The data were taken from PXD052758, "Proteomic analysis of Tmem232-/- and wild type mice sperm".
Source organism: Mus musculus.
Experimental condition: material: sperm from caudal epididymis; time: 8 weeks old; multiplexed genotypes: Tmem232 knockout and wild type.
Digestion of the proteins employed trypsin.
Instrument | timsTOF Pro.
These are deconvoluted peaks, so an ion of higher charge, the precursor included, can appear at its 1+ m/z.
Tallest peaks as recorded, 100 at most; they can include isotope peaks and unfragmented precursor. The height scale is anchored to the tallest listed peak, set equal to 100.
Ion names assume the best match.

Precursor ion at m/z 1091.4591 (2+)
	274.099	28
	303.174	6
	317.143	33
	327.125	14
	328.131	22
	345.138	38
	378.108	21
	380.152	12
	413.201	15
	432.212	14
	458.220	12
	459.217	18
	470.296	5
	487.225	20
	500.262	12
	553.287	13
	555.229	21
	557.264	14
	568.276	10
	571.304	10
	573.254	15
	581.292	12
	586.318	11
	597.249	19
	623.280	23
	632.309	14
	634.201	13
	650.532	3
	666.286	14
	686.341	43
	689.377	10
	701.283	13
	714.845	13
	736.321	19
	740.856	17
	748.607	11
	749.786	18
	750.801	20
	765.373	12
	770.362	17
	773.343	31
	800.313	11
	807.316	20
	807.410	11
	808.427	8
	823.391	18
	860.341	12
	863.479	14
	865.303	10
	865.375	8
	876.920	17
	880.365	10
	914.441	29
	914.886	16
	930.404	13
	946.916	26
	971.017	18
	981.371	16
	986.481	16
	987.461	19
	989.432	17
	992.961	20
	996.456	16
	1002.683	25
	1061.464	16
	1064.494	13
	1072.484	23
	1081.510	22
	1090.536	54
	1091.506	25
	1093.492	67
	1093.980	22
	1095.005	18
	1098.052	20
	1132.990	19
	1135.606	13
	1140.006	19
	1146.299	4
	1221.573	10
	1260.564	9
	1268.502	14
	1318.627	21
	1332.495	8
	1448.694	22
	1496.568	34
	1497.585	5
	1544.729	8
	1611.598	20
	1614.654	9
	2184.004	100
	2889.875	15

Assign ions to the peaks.
y2: 303.174
y3: 432.212
y5: 632.309
y10: 1268.502
y12: 1496.568
y13: 1611.598
b3: 274.099
b4: 345.138
b5: 458.220
b6: 571.304
b7: 686.341
b9: 914.441
y7-H2O: 860.341
y17-H2O²⁺: 989.432
b4-H2O: 327.125
b6-H2O: 553.287
b8-H2O: 765.373
a4: 317.143

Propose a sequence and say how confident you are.
DASALLDPMEC[Carbamidomethyl]TDMAEEQR, probability 99%